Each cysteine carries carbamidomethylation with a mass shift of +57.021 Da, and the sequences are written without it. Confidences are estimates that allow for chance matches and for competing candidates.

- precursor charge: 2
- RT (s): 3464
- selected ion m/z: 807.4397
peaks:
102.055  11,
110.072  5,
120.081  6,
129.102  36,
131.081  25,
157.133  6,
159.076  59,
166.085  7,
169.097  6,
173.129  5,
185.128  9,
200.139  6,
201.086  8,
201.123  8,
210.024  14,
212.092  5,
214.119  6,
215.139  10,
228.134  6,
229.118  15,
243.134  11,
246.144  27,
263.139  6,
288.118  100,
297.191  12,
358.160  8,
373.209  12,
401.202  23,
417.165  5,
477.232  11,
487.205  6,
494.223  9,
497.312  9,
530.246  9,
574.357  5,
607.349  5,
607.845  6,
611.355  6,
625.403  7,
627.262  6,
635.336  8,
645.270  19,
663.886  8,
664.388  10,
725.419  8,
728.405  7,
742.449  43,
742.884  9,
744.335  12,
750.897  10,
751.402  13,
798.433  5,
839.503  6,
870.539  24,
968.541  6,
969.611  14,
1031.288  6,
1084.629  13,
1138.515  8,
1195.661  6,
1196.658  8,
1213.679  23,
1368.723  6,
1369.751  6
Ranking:
1. SAEIEDVKPAKTVNI - 0.99
Formula: C70H120N18O25
Error: -1.5 ppm
Explained intensity: 76%
Bonds covered: 10 of 14
Protein match: NADH dehydrogenase [ubiquinone] 1 alpha subcomplex subunit 9, mitochondrial (NDUFA9, Q16795)
Residues: 363-377
Neutral mass: 1612.865 Da
Residues whose order the peaks leave open: S1-A2, P9-A10, K11-T12, N14-I15
Ion assignments: b3 (288.118) | b2 (159.076) | y7 (742.449) | y2 (246.144) | a2 (131.081) | y8 (870.539) | b4 (401.202) | y11 (1213.679) | b6 (645.270) | y2-NH3 (229.118) | y9 (969.611) | y10 (1084.629) | b7 (744.335) | internal KPA (297.191) | a4 (373.209) | internal EI (243.134) | immonium E (102.055) | internal EI-CO (215.139) | y12++ isotope (664.388) | b5 (530.246) | b12++ (635.336) | y7-NH3 (725.419) | y11-NH3 (1196.658) | internal TV (201.123) | internal AE (201.086) | y12++ (663.886) | internal IED (358.160) | y13++ (728.405) | internal AK (200.139) | internal PAKTVN (611.355) | y2-H2O (228.134) | internal EIED (487.205) | y11++ isotope (607.845) | b13 (1368.723) | b6-H2O (627.262) | y11-H2O (1195.661) | internal PA (169.097) | internal VN (214.119) | y5 (574.357) | y11++ (607.349) | internal TV-CO (173.129) | precursor-H2O++ (798.433)

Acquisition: Source organism: Homo sapiens. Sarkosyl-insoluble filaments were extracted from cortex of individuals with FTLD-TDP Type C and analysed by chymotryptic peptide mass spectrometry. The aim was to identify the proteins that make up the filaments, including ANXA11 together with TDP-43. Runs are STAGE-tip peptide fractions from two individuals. The sample: material: prefrontal cortex, sarkosyl-insoluble filament extract; clinical group: FTLD-TDP type C; extract: sarkosyl-insoluble, chymotrypsin digest; fraction: 2. The proteins had been digested by chymotrypsin. Instrument: Q Exactive Plus (fragmentation by HCD).